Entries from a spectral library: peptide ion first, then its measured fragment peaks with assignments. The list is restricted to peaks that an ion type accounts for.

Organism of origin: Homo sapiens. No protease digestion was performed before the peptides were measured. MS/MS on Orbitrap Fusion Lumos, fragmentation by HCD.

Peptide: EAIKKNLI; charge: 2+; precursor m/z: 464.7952
132.102 [17.0] y1
173.092 [21.8] a2
183.077 [11.3] b2-H2O
200.139 [5.9] internal NL-CO
201.087 [17.9] b2
228.134 [5.0] internal NL
242.187 [4.7] internal IK
245.186 [8.4] y2
257.197 [4.8] internal KK
296.161 [2.1] b3-H2O
308.213 [3.3] y5++
314.171 [2.9] b3
333.700 [5.3] b6-H2O++
356.230 [2.1] internal KNL
364.755 [14.5] y6++
370.281 [2.3] internal IKK
390.242 [19.5] b7-H2O++
399.248 [15.4] b7++
400.273 [16.6] y7++
455.790 [100.0] parent-H2O++
484.324 [19.3] internal IKKN
487.324 [15.5] y4
552.350 [7.1] b5-H2O
570.360 [3.0] b5
615.419 [36.5] y5
666.394 [14.0] b6-H2O
684.405 [7.2] b6
711.480 [2.8] y6-NH3
728.503 [17.7] y6
779.478 [10.5] b7-H2O
797.487 [13.9] b7
799.544 [3.2] y7
ID confidence: 99%

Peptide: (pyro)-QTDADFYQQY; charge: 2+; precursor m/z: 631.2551
120.081 [57.8] immonium F
136.076 [100.0] immonium Y
182.081 [70.4] y1
185.092 [11.9] a2
195.077 [40.1] b2-H2O
213.087 [12.9] b2
292.129 [53.8] y2-H2O
293.113 [48.2] y2-NH3
302.098 [22.5] internal DAD
310.104 [16.2] b3-H2O
310.139 [24.4] y2
328.114 [60.6] b3
371.156 [14.1] a4
381.139 [8.9] b4-H2O
399.151 [44.6] b4
420.187 [30.7] y3-H2O
421.172 [22.2] y3-NH3
438.202 [10.2] y3
496.167 [17.2] b5-H2O
514.178 [85.5] b5
567.255 [10.0] internal FYQQ
661.250 [17.8] b6
ID confidence: 99%

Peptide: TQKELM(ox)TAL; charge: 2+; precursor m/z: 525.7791
132.102 [43.6] y1
203.139 [39.8] y2
212.103 [14.1] b2-H2O
230.113 [91.1] b2
244.129 [11.7] b4++
304.187 [10.3] y3
365.184 [12.7] b6-H2O++
374.188 [27.8] b6++
415.708 [100.0] b7-H2O++
424.708 [37.6] b7++
451.225 [44.6] y4
460.232 [17.4] b8++
487.251 [16.2] b4
518.265 [12.4] internal KELM(ox)
582.324 [10.1] b5-H2O
600.336 [23.5] b5
683.372 [28.3] b6-CH4SO
747.372 [40.6] b6
757.442 [19.8] y7-CH4SO
784.419 [10.5] b7-CH4SO
803.438 [16.0] y7-H2O
821.444 [66.2] y7
830.409 [24.0] b7-H2O
848.415 [25.6] b7
855.456 [10.9] b8-CH4SO
856.465 [11.8] b8-CH4SO isotope
901.445 [10.8] b8-H2O
919.460 [24.6] b8
ID confidence: 99%

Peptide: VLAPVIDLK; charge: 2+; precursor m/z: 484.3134
129.102 [9.2] y1-H2O
141.103 [3.8] internal AP-CO
147.113 [6.9] y1
157.134 [2.4] internal LA-CO
169.097 [4.8] internal AP
169.133 [7.1] internal PV-CO
185.129 [3.3] internal LA
185.165 [87.5] a2
197.129 [9.0] internal PV
213.160 [86.0] b2
260.197 [25.1] y2
268.165 [6.9] internal APV
284.200 [11.3] b3
310.213 [3.4] internal PVI
342.719 [36.6] y6++
375.224 [12.7] y3
378.237 [8.2] y7++
381.250 [4.0] b4
425.240 [33.3] internal PVID
488.308 [18.1] y4
538.324 [6.4] internal PVIDL
587.377 [8.4] y5
684.429 [89.0] y6
737.458 [3.2] y7-H2O
755.466 [100.0] y7
868.551 [16.7] y8
ID confidence: 99%

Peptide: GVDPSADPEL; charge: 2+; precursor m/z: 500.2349
129.102 [100.0] a2
132.102 [84.6] y1
157.097 [46.9] b2
238.118 [6.8] internal PSA-H2O
243.134 [20.6] y2-H2O
256.129 [7.6] internal PSA
272.124 [25.8] b3
282.108 [6.4] internal DPS-H2O
284.125 [10.2] internal ADP
300.119 [8.2] internal DPS
340.187 [14.3] y3-H2O
342.130 [20.3] internal DPE
358.197 [66.2] y3
371.156 [91.1] internal DPSA
468.209 [5.8] internal PSADP
473.224 [19.0] y4
509.236 [9.0] b6-H2O
527.246 [15.5] b6
597.252 [24.6] internal PSADPE
624.262 [21.7] b7-H2O
642.273 [36.6] b7
728.346 [28.3] y7
739.326 [8.2] b8
843.377 [6.2] y8
868.366 [22.0] b9
ID confidence: 99%

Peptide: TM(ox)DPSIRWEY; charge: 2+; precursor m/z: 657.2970
136.076 [7.4] immonium Y
182.081 [6.2] y1
185.092 [9.4] b2-CH4SO
249.090 [18.1] b2
293.113 [3.6] y2-H2O
300.119 [7.4] b3-CH4SO
346.106 [5.1] b3-H2O
364.117 [11.7] b3
454.278 [2.1] internal PSIR
475.740 [6.8] y7++
625.295 [4.5] parent-CH4SO++
653.303 [8.9] y4
766.388 [4.5] y5
769.398 [9.1] internal PSIRWE
853.419 [5.7] y6
932.459 [4.1] y7-H2O
950.473 [100.0] y7
1047.485 [4.1] y8-H2O
1065.499 [32.0] y8
1132.506 [3.2] b9
ID confidence: 99%